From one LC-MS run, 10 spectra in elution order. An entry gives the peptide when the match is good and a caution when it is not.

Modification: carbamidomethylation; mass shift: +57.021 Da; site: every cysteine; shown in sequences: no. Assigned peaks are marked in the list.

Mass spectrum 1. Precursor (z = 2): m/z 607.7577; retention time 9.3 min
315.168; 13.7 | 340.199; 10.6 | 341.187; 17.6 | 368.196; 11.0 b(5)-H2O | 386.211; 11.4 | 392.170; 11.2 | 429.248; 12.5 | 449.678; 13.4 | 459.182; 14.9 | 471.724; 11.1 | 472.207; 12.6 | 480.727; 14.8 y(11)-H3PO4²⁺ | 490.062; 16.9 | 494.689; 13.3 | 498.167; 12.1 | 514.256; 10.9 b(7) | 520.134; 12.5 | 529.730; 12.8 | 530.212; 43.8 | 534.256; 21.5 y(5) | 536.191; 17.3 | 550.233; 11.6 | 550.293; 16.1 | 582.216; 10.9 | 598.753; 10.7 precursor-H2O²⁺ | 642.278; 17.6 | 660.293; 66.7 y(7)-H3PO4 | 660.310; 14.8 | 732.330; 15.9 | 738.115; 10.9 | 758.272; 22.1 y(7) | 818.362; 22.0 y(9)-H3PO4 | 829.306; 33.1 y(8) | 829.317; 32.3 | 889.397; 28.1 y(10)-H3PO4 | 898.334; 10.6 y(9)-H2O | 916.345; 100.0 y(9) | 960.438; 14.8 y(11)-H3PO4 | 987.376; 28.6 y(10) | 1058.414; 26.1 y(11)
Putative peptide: GVAASAGS[Phospho]SGENK
Reliability: 80%
Alternative assignments: GVAASAGSS[Phospho]GENK (15%)
These differ only in where the modification sits.
Taxon: Homo sapiens
Precursor neutral mass: 1213.501 Da

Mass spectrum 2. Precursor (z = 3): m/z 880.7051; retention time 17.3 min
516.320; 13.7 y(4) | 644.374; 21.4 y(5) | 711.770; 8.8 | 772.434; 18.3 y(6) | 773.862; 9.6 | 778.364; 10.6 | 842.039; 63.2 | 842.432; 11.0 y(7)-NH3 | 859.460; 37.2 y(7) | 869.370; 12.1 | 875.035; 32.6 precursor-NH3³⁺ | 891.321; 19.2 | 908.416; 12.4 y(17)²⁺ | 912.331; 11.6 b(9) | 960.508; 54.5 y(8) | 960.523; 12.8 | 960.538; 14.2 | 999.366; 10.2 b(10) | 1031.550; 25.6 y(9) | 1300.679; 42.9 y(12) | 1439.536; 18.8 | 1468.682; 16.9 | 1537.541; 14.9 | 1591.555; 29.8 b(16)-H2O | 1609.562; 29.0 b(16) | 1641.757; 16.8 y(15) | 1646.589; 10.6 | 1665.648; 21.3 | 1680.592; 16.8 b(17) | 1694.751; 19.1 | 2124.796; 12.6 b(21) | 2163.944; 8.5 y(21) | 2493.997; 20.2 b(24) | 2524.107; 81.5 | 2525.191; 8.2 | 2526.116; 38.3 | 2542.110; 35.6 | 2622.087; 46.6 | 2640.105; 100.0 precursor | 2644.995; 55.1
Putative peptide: M[Oxidation]AEESSSSSSSSS[Phospho]PTAATSQQQQLK
Reliability: 75%
Alternative assignments: M[Oxidation]AEESSSSSSSS[Phospho]SPTAATSQQQQLK (15%); M[Oxidation]AEESSSSSSS[Phospho]SSPTAATSQQQQLK (10%)
These differ only in where the modification sits.
Taxon: Homo sapiens
Precursor neutral mass: 2639.093 Da

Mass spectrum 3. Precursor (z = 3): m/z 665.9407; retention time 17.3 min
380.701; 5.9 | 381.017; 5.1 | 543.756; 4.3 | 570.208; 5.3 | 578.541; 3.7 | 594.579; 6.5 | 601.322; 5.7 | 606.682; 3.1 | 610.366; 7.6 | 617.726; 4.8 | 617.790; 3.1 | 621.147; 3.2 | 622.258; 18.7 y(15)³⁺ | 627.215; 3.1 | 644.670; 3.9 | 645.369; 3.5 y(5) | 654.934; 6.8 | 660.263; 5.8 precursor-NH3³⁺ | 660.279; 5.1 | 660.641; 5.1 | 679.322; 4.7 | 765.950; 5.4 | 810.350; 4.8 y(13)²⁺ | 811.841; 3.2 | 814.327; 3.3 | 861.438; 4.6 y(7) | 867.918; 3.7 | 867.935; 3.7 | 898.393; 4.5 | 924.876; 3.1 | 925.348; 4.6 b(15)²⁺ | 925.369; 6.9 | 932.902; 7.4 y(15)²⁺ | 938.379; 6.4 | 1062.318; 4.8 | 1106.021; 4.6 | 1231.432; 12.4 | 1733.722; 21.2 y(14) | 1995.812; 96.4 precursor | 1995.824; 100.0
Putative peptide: MMNGGHY[Phospho]TYSENRVEK
Reliability: 65%
Alternative assignments: MMNGGHYTY[Phospho]SENRVEK (25%)
These differ only in where the modification sits.
Taxon: Homo sapiens
Precursor neutral mass: 1994.800 Da

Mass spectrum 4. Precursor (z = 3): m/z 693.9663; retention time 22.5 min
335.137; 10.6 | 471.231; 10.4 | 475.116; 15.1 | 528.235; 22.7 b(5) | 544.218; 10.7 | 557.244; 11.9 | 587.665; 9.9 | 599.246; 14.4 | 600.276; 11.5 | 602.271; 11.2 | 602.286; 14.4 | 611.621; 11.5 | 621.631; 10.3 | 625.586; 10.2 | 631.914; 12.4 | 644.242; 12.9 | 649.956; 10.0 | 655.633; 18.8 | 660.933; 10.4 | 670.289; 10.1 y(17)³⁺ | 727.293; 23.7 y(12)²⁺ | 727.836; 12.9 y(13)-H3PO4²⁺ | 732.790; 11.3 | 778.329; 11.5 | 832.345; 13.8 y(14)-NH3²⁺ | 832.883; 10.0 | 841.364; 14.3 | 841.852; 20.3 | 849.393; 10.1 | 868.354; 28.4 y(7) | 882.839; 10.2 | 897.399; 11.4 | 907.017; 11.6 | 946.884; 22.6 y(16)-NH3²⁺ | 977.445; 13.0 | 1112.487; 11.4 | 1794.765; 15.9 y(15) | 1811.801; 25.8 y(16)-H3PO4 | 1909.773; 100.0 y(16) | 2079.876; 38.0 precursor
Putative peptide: AVDNQVY[Phospho]VATAS[Phospho]PARDDK
Reliability: 80%
Alternative assignments: AVDNQVYVAT[Phospho]AS[Phospho]PARDDK (5%)
These differ only in where the modification sits.
Taxon: Homo sapiens
Precursor neutral mass: 2078.877 Da

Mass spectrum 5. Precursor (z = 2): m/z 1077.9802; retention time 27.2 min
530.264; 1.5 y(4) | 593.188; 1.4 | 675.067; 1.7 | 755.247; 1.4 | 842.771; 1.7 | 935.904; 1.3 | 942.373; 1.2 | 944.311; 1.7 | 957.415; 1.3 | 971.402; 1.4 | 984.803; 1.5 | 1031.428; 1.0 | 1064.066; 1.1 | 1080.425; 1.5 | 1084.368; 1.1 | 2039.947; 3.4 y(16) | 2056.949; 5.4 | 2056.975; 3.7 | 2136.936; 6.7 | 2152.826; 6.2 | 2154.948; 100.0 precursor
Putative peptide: DKS[Phospho]PVREPIDNLT[Phospho]PEER
Reliability: 60%
Alternative assignments: -
Precursor neutral mass: 2153.946 Da

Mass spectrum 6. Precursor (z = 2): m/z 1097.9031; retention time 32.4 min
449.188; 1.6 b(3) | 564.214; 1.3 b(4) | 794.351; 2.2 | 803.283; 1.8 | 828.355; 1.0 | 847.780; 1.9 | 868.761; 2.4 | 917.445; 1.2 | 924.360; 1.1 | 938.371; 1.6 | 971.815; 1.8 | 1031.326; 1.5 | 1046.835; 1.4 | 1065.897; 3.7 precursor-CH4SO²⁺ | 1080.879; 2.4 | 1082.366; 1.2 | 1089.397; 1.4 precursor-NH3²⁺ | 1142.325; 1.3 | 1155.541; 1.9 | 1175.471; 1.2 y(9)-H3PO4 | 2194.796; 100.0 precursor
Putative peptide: WDFDTQEEYS[Phospho]EYM[Oxidation]NNK
Reliability: 40%
Alternative assignments: WDFDTQEEYSEY[Phospho]M[Oxidation]NNK (5%); WDFDTQEEY[Phospho]SEYM[Oxidation]NNK (5%)
These differ only in where the modification sits.
Precursor neutral mass: 2193.792 Da

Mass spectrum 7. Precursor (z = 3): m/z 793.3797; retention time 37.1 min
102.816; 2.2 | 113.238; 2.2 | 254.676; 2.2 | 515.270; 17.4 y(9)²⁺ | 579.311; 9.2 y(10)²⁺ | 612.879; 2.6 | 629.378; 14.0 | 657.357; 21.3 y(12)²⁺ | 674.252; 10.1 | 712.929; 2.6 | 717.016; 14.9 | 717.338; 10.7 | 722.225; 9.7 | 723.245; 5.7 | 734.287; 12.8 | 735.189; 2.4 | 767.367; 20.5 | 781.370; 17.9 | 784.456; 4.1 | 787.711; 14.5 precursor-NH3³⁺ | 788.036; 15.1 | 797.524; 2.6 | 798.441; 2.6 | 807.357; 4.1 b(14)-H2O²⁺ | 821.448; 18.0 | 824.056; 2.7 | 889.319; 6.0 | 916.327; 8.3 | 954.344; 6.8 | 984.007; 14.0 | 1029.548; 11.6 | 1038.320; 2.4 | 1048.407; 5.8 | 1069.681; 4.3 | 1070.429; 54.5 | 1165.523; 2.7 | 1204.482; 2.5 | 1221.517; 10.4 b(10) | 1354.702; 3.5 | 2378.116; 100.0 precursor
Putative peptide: ETTY[Phospho]YDVLGVKPNATQEELK
Reliability: 30%
Alternative assignments: ETTYY[Phospho]DVLGVKPNATQEELK (15%); ETT[Phospho]YYDVLGVKPNATQEELK (10%); ET[Phospho]TYYDVLGVKPNATQEELK (5%)
These differ only in where the modification sits.
Precursor neutral mass: 2377.117 Da

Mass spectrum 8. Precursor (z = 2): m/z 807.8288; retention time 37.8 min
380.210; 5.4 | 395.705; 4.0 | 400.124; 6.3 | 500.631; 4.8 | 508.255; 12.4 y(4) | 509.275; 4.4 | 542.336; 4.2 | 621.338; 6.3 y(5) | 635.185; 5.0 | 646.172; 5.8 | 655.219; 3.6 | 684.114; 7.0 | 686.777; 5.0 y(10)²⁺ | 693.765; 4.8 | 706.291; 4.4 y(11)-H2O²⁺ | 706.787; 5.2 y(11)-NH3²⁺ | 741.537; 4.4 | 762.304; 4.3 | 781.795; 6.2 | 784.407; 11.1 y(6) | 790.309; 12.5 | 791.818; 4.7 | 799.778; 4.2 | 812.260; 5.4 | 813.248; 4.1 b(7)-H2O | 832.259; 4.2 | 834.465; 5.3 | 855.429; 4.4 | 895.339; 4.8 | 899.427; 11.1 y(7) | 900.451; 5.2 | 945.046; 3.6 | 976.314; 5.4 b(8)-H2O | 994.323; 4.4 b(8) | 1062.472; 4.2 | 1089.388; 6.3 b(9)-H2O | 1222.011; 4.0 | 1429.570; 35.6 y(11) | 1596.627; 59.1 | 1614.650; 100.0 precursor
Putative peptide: GQGTY[Phospho]EDYLEGFR
Reliability: 98%
Alternative assignments: -
Mods: phosphorylation on Y5
Calculated mass: 1613.6399 Da
Error: +1.9 ppm
Bond coverage: 6 of 12
Taxon: Homo sapiens
Precursor neutral mass: 1613.643 Da
Residues the ladder does not order: G1-Q2, T4-E6, E10-R13

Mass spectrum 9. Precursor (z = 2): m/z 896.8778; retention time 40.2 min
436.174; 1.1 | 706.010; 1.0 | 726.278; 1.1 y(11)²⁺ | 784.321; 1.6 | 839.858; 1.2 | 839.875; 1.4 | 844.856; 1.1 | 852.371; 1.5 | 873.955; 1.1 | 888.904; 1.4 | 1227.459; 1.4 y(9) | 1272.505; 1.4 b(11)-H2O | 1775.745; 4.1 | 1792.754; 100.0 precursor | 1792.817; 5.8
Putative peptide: DLISHDEMFSDIY[Phospho]K
Reliability: 30%
Alternative assignments: DLISHDEMFS[Phospho]DIYK (30%)
These differ only in where the modification sits.
Precursor neutral mass: 1791.741 Da

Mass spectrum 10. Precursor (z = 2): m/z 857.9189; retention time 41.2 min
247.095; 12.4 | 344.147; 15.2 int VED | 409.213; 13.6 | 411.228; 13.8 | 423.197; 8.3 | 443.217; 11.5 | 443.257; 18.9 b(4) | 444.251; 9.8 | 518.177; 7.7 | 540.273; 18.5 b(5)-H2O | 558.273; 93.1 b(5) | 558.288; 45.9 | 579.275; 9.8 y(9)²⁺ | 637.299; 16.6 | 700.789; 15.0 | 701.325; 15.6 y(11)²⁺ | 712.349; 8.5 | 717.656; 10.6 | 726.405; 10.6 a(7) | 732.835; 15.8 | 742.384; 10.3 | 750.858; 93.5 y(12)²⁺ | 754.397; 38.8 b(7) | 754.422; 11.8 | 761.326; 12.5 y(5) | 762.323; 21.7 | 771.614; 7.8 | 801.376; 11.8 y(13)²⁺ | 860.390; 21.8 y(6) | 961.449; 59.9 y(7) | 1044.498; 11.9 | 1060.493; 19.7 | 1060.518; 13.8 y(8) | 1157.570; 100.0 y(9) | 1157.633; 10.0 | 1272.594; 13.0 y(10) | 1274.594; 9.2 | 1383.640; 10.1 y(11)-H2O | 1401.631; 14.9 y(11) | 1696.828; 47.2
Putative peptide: LTVEDPVTVEY[Phospho]ITR
Reliability: 99%
Alternative assignments: -
Mods: phosphorylation on Y11
Calculated mass: 1713.8226 Da
Error: +0.4 ppm
Bond coverage: 9 of 13
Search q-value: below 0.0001
Precursor neutral mass: 1713.823 Da
Residues the ladder does not order: E10-R14

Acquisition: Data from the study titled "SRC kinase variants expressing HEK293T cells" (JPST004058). The sample analysed here came from Homo sapiens. Conditions of this sample: strain: HEK293T; material: cell lysate; extract: TiO2 phosphopeptide enrichment. The peptides come from proteins digested with trypsin.